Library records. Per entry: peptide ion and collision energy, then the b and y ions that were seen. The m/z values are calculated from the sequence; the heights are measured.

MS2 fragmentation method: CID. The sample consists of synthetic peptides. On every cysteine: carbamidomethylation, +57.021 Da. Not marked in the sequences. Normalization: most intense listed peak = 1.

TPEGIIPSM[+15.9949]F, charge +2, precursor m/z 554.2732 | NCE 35
166.0863 0.08 = y1,
199.1077 0.01 = b2,
313.1216 0.07 = y2,
328.1503 0.01 = b3,
385.1718 0.01 = b4,
400.1537 0.03 = y3,
497.2065 0.81 = y4,
498.2558 0.64 = b5,
610.2905 0.54 = y5,
611.3399 1.00 = b6,
708.3926 0.02 = b7,
723.3746 0.01 = y6,
780.3961 0.01 = y7,
795.4247 0.06 = b8,
909.4387 0.01 = y8,
942.4601 0.25 = b9,
1006.4914 0.01 = y9

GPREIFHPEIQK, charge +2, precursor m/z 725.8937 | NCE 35
275.1714 0.04 = y2,
311.1826 0.02 = b3,
376.2085 0.01 = y6(2+),
388.2554 0.10 = y3,
419.2219 0.05 = b7(2+),
440.2252 0.03 = b4,
506.2847 0.02 = y8(2+),
517.2980 0.03 = y4,
532.2696 0.30 = b9(2+),
553.3093 0.14 = b5,
570.8060 0.02 = y9(2+),
588.8116 0.28 = b10(2+),
614.3508 0.64 = y5,
648.8566 0.03 = y10(2+),
652.8409 0.63 = b11(2+),
697.3830 0.05 = y11(2+),
700.3777 0.19 = b6,
751.4097 0.06 = y6,
837.4366 1.00 = b7,
898.4781 0.05 = y7,
934.4894 0.02 = b8,
1011.5622 0.02 = y8,
1063.5320 0.22 = b9,
1140.6047 0.02 = y9,
1176.6160 0.18 = b10,
1296.7059 0.01 = y10,
1304.6746 0.02 = b11

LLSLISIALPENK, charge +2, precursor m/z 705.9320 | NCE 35
227.1754 0.01 = b2,
261.1557 0.04 = y2,
314.2074 0.02 = b3,
336.1898 0.01 = y6(2+),
390.1983 0.01 = y3,
427.2915 0.05 = b4,
436.2478 0.01 = y8(2+),
487.2511 1.00 = y4,
492.7899 0.01 = y9(2+),
540.3755 0.08 = b5,
549.3319 0.01 = y10(2+),
592.8479 0.01 = y11(2+),
600.3351 0.38 = y5,
627.4076 0.04 = b6,
649.3900 0.01 = y12(2+),
671.3723 0.28 = y6,
740.4916 0.04 = b7,
784.4564 0.08 = y7,
811.5287 0.18 = b8,
871.4883 0.31 = y8,
924.6129 0.33 = b9,
984.5724 0.10 = y9,
1021.6656 0.01 = b10,
1097.6565 0.02 = y10,
1150.7081 0.01 = b11,
1184.6885 0.08 = y11,
1264.7511 0.01 = b12,
1297.7726 0.01 = y12

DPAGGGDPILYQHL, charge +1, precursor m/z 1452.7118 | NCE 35
455.1885 0.02 = b6,
560.2827 0.02 = y4,
570.2155 0.01 = b7,
667.2682 0.01 = b8,
673.3668 0.05 = y5,
780.3522 0.02 = b9,
786.4509 0.01 = y6,
883.5036 0.48 = y7,
893.4363 0.05 = b10,
998.5306 0.01 = y8,
1055.5520 0.02 = y9,
1056.4996 0.08 = b11,
1112.5735 0.02 = y10,
1169.5950 0.18 = y11,
1184.5582 0.08 = b12,
1240.6321 0.15 = y12,
1321.6172 0.13 = b13,
1337.6848 1.00 = y13

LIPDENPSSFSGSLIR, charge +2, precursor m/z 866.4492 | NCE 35
288.2030 0.02 = y2,
324.2282 0.01 = b3,
401.2871 0.02 = y3,
433.7402 0.01 = y8(2+),
439.2551 0.04 = b4,
477.2562 0.01 = y9(2+),
488.3191 0.03 = y4,
525.7825 0.02 = y10(2+),
545.3406 0.14 = y5,
568.2977 0.05 = b5,
582.8040 0.01 = y11(2+),
632.3726 0.24 = y6,
647.3253 0.04 = y12(2+),
682.3406 0.22 = b6,
704.8388 0.01 = y13(2+),
779.3934 0.18 = b7,
779.4410 0.18 = y7,
809.9072 0.10 = y15(2+),
953.4575 0.12 = b9,
953.5051 0.12 = y9,
1050.5579 1.00 = y10,
1100.5259 0.08 = b10,
1164.6007 0.35 = y11,
1187.5579 0.04 = b11,
1244.5793 0.02 = b12,
1293.6433 0.14 = y12,
1331.6113 0.06 = b13,
1408.6703 0.03 = y13,
1444.6954 0.03 = b14,
1505.7230 0.48 = y14,
1557.7795 0.08 = b15

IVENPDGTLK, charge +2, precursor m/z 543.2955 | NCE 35
213.1598 0.27 = b2,
260.1969 0.02 = y2,
315.6765 0.04 = y6(2+),
342.2024 0.07 = b3,
361.2445 0.01 = y3,
372.6980 0.01 = y7(2+),
418.2660 0.03 = y4,
437.2193 0.04 = y8(2+),
456.2453 0.12 = b4,
486.7535 0.05 = y9(2+),
533.2930 0.02 = y5,
553.2980 0.01 = b5,
630.3457 0.34 = y6,
668.3250 0.01 = b6,
725.3464 0.01 = b7,
744.3887 0.29 = y7,
826.3941 0.01 = b8,
873.4312 1.00 = y8,
939.4782 0.01 = b9,
972.4996 0.05 = y9

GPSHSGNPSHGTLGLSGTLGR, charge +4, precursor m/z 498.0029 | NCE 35
155.0815 0.01 = b2,
173.1159 0.01 = y3(2+),
175.1190 0.02 = y1,
223.6397 0.01 = y4(2+),
232.1404 0.10 = y2,
242.1135 0.01 = b3,
252.1505 0.02 = y5(2+),
262.1166 0.01 = b6(2+),
295.6665 0.08 = y6(2+),
319.1381 0.01 = b7(2+),
339.1495 0.01 = b11(3+),
345.2245 0.12 = y3,
352.2085 0.01 = y7(2+),
367.6645 0.01 = b8(2+),
372.8321 0.01 = b12(3+),
379.1725 0.01 = b4,
411.1805 0.04 = b9(2+),
419.2299 0.01 = y13(3+),
429.5339 0.04 = b14(3+),
446.2722 0.09 = y4,
466.2045 0.02 = b5,
467.2286 0.22 = b15(3+),
479.7099 0.02 = b10(2+),
503.2936 0.03 = y5,
508.2206 0.01 = b11(2+),
508.6024 0.01 = y16(3+),
515.2465 0.02 = b17(3+),
516.2958 0.01 = y11(2+),
523.2260 0.01 = b6,
537.6130 0.01 = y17(3+),
548.9290 0.12 = b18(3+),
558.7445 0.03 = b12(2+),
583.2993 0.01 = y18(3+),
586.6237 0.06 = b19(3+),
590.3256 0.08 = y6,
605.6309 0.04 = b20(3+),
612.3100 0.01 = y19(3+),
615.2865 0.06 = b13(2+),
628.3413 0.01 = y13(2+),
637.2689 0.02 = b7,
643.7972 0.83 = b14(2+),
644.6609 0.16 = y20(3+),
700.3393 1.00 = b15(2+),
703.4097 0.01 = y7,
734.3217 0.01 = b8,
743.8553 0.13 = b16(2+),
760.4312 0.01 = y8,
772.3660 0.02 = b17(2+),
821.3536 0.01 = b9,
822.8899 0.04 = b18(2+),
873.5153 0.01 = y9,
958.4126 0.01 = b10,
1116.4817 0.01 = b12

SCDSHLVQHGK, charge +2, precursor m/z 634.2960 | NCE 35
204.1343 0.13 = y2,
248.0699 0.18 = b2,
294.0976 0.01 = b5(2+),
341.1932 0.46 = y3,
341.2057 0.46 = y6(2+),
363.0969 0.21 = b3,
409.7352 0.09 = y7(2+),
450.1289 0.10 = b4,
453.2512 0.43 = y8(2+),
464.2031 0.05 = b8(2+),
469.2518 0.39 = y4,
510.7647 0.43 = y9(2+),
532.7325 0.35 = b9(2+),
561.2433 0.73 = b10(2+),
568.3202 1.00 = y5,
587.1879 0.38 = b5,
590.7800 0.36 = y10(2+),
681.4042 0.72 = y6,
700.2719 0.81 = b6,
799.3403 0.88 = b7,
818.4631 0.45 = y7,
905.4952 0.53 = y8,
927.3989 0.76 = b8,
1020.5221 0.50 = y9,
1064.4578 0.58 = b9,
1121.4792 0.19 = b10,
1180.5527 0.01 = y10

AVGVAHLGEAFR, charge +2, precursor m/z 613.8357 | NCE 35
171.1128 0.01 = b2,
175.1190 0.01 = y1,
228.1343 0.11 = b3,
268.1530 0.01 = b6(2+),
322.1874 0.05 = y2,
327.2027 0.08 = b4,
353.2057 0.04 = b8(2+),
393.2245 0.16 = y3,
398.2398 0.05 = b5,
415.2194 0.17 = y7(2+),
450.7379 0.21 = y8(2+),
453.2456 0.01 = b10(2+),
500.2722 0.12 = y9(2+),
522.2671 0.06 = y4,
528.7829 1.00 = y10(2+),
535.2987 0.23 = b6,
578.3171 0.12 = y11(2+),
579.2885 0.76 = y5,
648.3828 0.40 = b7,
692.3726 0.49 = y6,
705.4042 0.05 = b8,
829.4315 0.75 = y7,
834.4468 0.14 = b9,
900.4686 0.79 = y8,
905.4839 0.04 = b10,
999.5370 0.02 = y9,
1052.5524 0.06 = b11,
1056.5585 0.17 = y10,
1155.6270 0.01 = y11

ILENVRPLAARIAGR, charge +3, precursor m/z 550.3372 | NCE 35
175.1190 0.13 = y1,
227.1754 0.20 = b2,
232.1404 0.13 = y2,
303.1775 0.23 = y3,
322.2036 0.08 = y6(2+),
356.2180 0.07 = b3,
357.7221 0.14 = y7(2+),
363.2189 0.03 = b6(2+),
414.2641 0.06 = y8(2+),
416.2616 0.51 = y4,
462.7905 0.77 = y9(2+),
468.2873 0.08 = b8(2+),
470.2609 0.15 = b4,
540.8411 1.00 = y10(2+),
569.3293 0.23 = b5,
572.3627 0.07 = y5,
590.3753 0.07 = y11(2+),
617.3749 0.62 = b11(2+),
643.3998 0.04 = y6,
647.3967 0.19 = y12(2+),
673.9170 0.15 = b12(2+),
709.4355 0.17 = b13(2+),
711.9180 0.33 = y13(2+),
714.4370 0.06 = y7,
725.4304 0.20 = b6,
737.9463 0.70 = b14(2+),
768.4601 0.38 = y14(2+),
822.4832 0.01 = b7,
827.5210 0.05 = y8,
924.5737 0.08 = y9,
935.5673 0.03 = b8,
1006.6044 0.03 = b9,
1077.6415 0.02 = b10,
1233.7427 0.01 = b11

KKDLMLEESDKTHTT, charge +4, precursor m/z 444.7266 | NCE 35
129.1022 0.02 = b2(2+),
186.6157 0.01 = b3(2+),
206.1211 0.01 = b5(3+),
221.1132 0.10 = y2,
230.1135 0.01 = y4(2+),
234.7854 0.01 = y6(3+),
243.1577 0.07 = b4(2+),
257.1972 0.01 = b2,
263.7961 0.01 = y7(3+),
286.8300 0.07 = b7(3+),
294.1610 0.17 = y5(2+),
306.8103 0.01 = y8(3+),
308.6780 0.16 = b5(2+),
349.8245 0.05 = y9(3+),
351.6745 0.04 = y6(2+),
358.1721 0.02 = y3,
358.8548 0.02 = b9(3+),
365.2200 0.14 = b6(2+),
372.2242 0.06 = b3,
387.5192 0.28 = y10(3+),
395.1905 0.10 = y7(2+),
397.1971 0.02 = b10(3+),
429.7413 0.55 = b7(2+),
439.8955 0.04 = b11(3+),
459.7118 0.15 = y8(2+),
468.8940 0.06 = y12(3+),
473.5780 0.01 = b12(3+),
485.3082 0.08 = b4,
494.2626 0.06 = b8(2+),
519.2643 0.04 = b13(3+),
524.2331 0.56 = y9(2+),
537.7786 0.02 = b9(2+),
549.9346 0.13 = y14(3+),
552.9469 0.27 = b14(3+),
580.7751 1.00 = y10(2+),
587.3148 0.06 = y5,
595.2921 0.07 = b10(2+),
616.3487 0.07 = b5,
646.2953 0.10 = y11(2+),
659.3396 0.01 = b11(2+),
702.3417 0.01 = y6,
709.8634 0.01 = b12(2+),
729.4327 0.03 = b6,
760.3509 0.01 = y13(2+),
778.3929 0.01 = b13(2+),
789.3737 0.02 = y7,
828.9167 0.01 = b14(2+),
858.4753 0.01 = b7,
918.4163 0.02 = y8,
987.5179 0.01 = b8,
1047.4589 0.01 = y9

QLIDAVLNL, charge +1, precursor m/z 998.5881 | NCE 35
355.2340 0.05 = b3,
359.2289 0.03 = y3,
458.2973 0.03 = y4,
470.2609 0.09 = b4,
529.3344 0.04 = y5,
541.2980 0.13 = b5,
640.3665 0.97 = b6,
644.3614 0.13 = y6,
753.4505 1.00 = b7,
757.4454 0.07 = y7,
867.4935 0.64 = b8,
870.5295 0.02 = y8